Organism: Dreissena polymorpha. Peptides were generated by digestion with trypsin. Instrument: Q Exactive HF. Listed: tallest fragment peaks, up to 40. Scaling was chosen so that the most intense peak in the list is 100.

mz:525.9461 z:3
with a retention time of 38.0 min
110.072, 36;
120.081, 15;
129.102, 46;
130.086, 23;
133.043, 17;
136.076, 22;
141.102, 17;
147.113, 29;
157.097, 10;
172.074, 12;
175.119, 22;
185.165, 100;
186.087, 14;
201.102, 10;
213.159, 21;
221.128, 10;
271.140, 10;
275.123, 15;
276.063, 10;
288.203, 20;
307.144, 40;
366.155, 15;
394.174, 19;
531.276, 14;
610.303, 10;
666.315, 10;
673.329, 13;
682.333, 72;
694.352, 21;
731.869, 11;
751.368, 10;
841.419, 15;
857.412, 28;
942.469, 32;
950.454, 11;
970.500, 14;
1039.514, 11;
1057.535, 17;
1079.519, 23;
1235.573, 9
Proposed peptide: LVGSGEAIRGEISC[Carbamidomethyl]K [90%]
PTMs: carbamidomethylation on C14; Elemental formula: C65H114N20O23S; Theoretical neutral mass: 1574.8086 Da; Intensity explained: 47%; Backbone bonds with an ion: 6 of 14; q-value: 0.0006; Protein match: Inorganic pyrophosphatase (DPMN_024284, A0A9D4LPG1); Observed mass: 1574.816 Da; Order taken from the database: G3-S4, G5-I12
What each peak is:
110.072, 36 ?;
120.081, 15 ?;
129.102, 46 y1-H2O;
130.086, 23 y1-NH3;
133.043, 17 imm(C(cam));
136.076, 22 ?;
141.102, 17 ?;
147.113, 29 y1;
157.097, 10 ?;
172.074, 12 ?;
175.119, 22 ?;
185.165, 100 a2;
186.087, 14 ?;
201.102, 10 ?;
213.159, 21 b2;
221.128, 10 ?;
271.140, 10 ?;
275.123, 15 ?;
276.063, 10 ?;
288.203, 20 ?;
307.144, 40 y2;
366.155, 15 ?;
394.174, 19 y3;
531.276, 14 ?;
610.303, 10 y11++;
666.315, 10 ?;
673.329, 13 y13-H2O++;
682.333, 72 y13++;
694.352, 21 ?;
731.869, 11 y14++;
751.368, 10 ?;
841.419, 15 ?;
857.412, 28 ?;
942.469, 32 ?;
950.454, 11 ?;
970.500, 14 ?;
1039.514, 11 ?;
1057.535, 17 ?;
1079.519, 23 ?;
1235.573, 9 ?